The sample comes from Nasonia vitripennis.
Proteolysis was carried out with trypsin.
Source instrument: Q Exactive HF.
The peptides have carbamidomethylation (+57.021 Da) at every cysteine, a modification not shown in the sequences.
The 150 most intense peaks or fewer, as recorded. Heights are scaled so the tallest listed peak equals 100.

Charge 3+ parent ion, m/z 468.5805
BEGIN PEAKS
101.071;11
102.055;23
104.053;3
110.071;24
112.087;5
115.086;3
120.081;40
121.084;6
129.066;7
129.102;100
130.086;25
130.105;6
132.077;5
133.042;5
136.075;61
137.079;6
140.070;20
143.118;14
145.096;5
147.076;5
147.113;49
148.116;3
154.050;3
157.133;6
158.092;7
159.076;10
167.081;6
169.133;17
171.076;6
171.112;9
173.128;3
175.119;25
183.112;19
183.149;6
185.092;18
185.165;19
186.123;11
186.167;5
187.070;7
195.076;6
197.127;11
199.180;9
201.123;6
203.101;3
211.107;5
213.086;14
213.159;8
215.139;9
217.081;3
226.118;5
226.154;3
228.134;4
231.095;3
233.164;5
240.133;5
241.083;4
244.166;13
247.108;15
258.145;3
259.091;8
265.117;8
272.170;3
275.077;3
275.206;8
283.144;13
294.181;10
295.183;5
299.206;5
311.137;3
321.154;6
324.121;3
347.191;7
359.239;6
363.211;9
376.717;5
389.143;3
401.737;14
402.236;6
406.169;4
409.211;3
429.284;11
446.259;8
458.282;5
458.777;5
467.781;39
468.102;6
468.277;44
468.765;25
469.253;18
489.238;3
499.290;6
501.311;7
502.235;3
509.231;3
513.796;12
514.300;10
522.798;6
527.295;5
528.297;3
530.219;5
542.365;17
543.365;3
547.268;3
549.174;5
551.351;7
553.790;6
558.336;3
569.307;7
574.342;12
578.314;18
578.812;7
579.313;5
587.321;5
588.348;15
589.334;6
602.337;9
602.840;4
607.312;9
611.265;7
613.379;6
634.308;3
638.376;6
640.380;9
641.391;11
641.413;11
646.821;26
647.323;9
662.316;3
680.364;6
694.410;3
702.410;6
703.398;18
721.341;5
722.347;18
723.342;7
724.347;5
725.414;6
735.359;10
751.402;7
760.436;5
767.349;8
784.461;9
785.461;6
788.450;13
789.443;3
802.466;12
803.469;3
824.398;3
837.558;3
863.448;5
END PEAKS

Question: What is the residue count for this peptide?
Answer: 12 residues.

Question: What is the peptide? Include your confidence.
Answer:
  ETEEIVEKVAEK: almost certain

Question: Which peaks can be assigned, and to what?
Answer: 147.113: y1, 347.191: y3, 446.259: y4, 703.398: y6, 802.466: y7, 401.737: y7++, 458.282: y8++, 522.798: y9++, 587.321: y10++, 231.095: b2, 129.102: y1-H2O, 130.086: y1-NH3, 258.145: y2-H2O, 784.461: y7-H2O, 513.796: y9-H2O++, 578.314: y10-H2O++, 213.086: b2-H2O, 102.055: a1, 203.101: a2, 130.105: y1-H2O M+1, 148.116: y1 M+1, 402.236: y7++ M+1, 514.300: y9-H2O++ M+1, 578.812: y10-H2O++ M+1, 579.313: y10-H2O++ M+2, 785.461: y7-H2O M+1, 803.469: y7 M+1

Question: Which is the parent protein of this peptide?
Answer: Enolase-phosphatase E1 (A0A7M7Q3N3), residues 445 to 456.

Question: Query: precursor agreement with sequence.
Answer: The calculated m/z is 468.5803, so the error is +0.4 ppm.